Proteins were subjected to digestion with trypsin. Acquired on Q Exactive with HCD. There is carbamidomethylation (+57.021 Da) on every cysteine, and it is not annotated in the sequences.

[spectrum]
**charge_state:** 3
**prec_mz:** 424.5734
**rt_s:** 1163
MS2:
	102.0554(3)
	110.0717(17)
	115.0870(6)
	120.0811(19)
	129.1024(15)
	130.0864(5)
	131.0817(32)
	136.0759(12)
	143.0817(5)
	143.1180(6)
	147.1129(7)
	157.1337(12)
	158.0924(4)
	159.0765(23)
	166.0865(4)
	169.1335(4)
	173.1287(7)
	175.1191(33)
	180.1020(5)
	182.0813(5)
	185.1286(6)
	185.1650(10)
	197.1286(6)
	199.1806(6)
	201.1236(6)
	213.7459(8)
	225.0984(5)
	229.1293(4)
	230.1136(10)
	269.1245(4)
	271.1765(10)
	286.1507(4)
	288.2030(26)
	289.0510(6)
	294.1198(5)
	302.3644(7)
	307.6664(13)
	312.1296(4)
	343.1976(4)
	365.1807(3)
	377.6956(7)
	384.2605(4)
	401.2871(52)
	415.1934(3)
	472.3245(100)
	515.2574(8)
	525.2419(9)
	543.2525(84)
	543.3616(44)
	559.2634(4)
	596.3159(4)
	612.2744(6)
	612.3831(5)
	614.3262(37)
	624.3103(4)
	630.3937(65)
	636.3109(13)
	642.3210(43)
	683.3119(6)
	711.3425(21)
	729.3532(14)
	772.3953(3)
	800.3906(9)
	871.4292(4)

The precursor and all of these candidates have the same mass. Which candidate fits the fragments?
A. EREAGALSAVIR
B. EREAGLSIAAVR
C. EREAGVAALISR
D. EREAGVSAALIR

Best fit: D
Compare the matched b and y ions: 5 for A, 4 for B, 6 for C and 14 for D.

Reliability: 99%
Marked peaks: y4 (472.3245) | b5 (543.2525) | y6 (630.3937) | y3 (401.2871) | y5 (543.3616) | b6 (642.3210) | a6 (614.3262) | y1 (175.1191) | internal SA-CO (131.0817) | y2 (288.2030) | internal SA (159.0765) | b7-H2O (711.3425) | b7 (729.3532) | internal AL-CO (157.1337) | internal SAA (230.1136) | y2-NH3 (271.1765) | b5-H2O (525.2419) | b8 (800.3906) | a5 (515.2574) | internal AA-CO (115.0870) | internal AL (185.1286) | y6-H2O (612.3831) | internal AA (143.0817) | y1-NH3 (158.0924) | b6-H2O (624.3103) | b9 (871.4292) | y3-NH3 (384.2605) | b2-NH3 (269.1245) | internal SAAL (343.1976) | b2 (286.1507) | a1 (102.0554) | a8 (772.3953) | b3 (415.1934) | b7(2+) (365.1807)